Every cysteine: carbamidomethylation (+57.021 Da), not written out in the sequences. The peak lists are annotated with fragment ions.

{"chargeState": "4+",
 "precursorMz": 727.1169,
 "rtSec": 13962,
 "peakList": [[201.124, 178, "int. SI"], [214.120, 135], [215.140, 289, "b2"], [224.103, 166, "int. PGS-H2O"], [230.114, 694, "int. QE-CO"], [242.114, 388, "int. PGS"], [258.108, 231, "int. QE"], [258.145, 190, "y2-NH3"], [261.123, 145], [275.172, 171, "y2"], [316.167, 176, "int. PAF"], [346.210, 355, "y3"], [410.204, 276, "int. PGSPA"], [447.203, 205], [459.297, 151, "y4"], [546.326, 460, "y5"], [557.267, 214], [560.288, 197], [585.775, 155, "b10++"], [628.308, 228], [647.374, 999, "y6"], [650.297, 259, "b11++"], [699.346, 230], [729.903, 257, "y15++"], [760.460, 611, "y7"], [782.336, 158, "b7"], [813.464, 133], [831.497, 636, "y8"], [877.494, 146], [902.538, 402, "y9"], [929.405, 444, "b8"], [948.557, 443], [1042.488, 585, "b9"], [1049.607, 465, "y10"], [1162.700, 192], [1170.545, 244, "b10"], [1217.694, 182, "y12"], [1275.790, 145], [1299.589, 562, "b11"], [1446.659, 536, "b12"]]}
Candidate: TLEEGHDFIQEFPGSPAFAALTSIAQK picked at isotope +1
Posterior probability: 90%
Monoisotopic mass: 2903.4341 Da
Cleavages seen: 17 of 26

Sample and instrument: The sample is from Homo sapiens. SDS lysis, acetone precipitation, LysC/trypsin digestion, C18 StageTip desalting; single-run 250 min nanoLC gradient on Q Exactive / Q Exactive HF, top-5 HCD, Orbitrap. The sample: material: high-grade serous ovarian tumour tissue; clinical group: high-grade serous ovarian cancer. Enzymatic digestion was performed using trypsin. Which fragmentation method? HCD.